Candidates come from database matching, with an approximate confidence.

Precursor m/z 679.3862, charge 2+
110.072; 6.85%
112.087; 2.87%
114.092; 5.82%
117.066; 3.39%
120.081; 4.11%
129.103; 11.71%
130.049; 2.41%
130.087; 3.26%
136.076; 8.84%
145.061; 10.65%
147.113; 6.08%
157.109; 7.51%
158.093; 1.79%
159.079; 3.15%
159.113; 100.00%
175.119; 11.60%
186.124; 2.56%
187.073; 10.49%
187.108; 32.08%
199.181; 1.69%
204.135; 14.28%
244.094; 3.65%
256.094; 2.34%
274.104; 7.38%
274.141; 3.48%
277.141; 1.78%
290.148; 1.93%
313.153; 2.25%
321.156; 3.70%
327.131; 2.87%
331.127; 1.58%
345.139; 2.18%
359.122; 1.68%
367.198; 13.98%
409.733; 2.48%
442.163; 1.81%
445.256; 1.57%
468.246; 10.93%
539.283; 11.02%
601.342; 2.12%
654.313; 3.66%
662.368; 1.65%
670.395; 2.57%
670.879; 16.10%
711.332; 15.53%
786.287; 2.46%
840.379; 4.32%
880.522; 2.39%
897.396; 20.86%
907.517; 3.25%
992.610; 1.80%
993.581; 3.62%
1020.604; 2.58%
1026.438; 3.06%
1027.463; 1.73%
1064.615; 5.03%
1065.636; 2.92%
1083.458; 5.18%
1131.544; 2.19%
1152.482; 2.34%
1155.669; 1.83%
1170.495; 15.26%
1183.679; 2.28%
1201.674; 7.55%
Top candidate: RHALSAISAIYR
Confidence: firm, 99%
Modifications: none
Precursor mass error: -3.5 ppm
Backbone bonds with an ion: 6 of 11
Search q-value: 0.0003
Neutral mass: 1356.758 Da
Fragment annotation:
- 670.879: prec-NH3²⁺
- 175.119: y1
- 136.076: imm Y
- 1201.674: y11
- 157.109: y1-H2O
- 110.072: imm H
- 1064.615: y10
- 321.156: y2-NH3
- 993.581: y9
- 907.517: b9
- 112.087: imm R-NH3
- 1020.604: b10
- 670.395: prec-H2O²⁺
- 409.733: b8-H2O²⁺
- 1183.679: b11
- 601.342: y11²⁺
- 1155.669: a11
- 992.610: a10
- 158.093: y1-NH3
- 277.141: b2-NH3
- 445.256: b9-H2O²⁺

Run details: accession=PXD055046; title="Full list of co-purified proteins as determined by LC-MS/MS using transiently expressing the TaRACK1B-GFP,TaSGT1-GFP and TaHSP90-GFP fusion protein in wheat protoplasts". The biological material was derived from Triticum aestivum. Conditions of this sample: material: protoplasts; genotype: transient expression of TaSGT1-GFP; treatment: bait TaSGT1-GFP; time: 16 h after transfection; extract: immunoprecipitation eluate. The enzyme used for digestion was trypsin. The spectra were recorded with HCD fragmentation.